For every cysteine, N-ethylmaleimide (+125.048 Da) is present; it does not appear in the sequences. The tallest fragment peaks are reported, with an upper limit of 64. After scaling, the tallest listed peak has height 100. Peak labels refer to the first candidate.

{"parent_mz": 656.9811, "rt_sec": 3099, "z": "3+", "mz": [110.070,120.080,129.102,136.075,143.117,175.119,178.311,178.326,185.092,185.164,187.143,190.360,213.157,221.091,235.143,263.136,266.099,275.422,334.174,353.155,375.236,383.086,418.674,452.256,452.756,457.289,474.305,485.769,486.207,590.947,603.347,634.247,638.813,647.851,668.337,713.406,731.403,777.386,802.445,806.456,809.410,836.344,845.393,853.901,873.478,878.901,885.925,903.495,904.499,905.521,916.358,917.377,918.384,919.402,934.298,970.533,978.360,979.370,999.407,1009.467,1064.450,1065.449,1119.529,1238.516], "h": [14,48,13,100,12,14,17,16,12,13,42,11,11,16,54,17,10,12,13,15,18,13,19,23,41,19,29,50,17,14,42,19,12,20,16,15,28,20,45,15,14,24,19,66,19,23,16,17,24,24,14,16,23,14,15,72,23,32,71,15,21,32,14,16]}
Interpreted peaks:
mz,ion
175.119,y1
375.236,y3
474.305,y4
603.347,y5
731.403,y6
802.445,y7
873.478,y8
970.533,y9
485.769,y9^2+
853.901,y15^2+
263.136,b2
353.155,b6^2+
836.344,b7
418.674,b7^2+
999.407,b8
845.393,b15-H2O^2+
235.143,a2
110.070,H immonium
136.075,Y immonium
Ranking:
- YVM[Oxidation]ASHMYPAAQEVLSR, about even
- YVMASHM[Oxidation]YPAAQEVLSR, about even
Protein match: COP9 signalosome complex subunit 3 (FGENESH: predicted gene_10.260, A0A0K3CLH6)
Location: 191-207
Organism: Rhodotorula toruloides
Precursor neutral mass: 1967.921 Da

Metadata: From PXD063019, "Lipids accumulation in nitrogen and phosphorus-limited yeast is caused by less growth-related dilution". Species listed for the study: Yarrowia lipolytica and Rhodotorula toruloides. The sample: strain: IFO0880; material: cells; method: label-free data-dependent acquisition, Orbitrap Fusion Lumos. Proteolytic enzyme: trypsin. These are HCD spectra.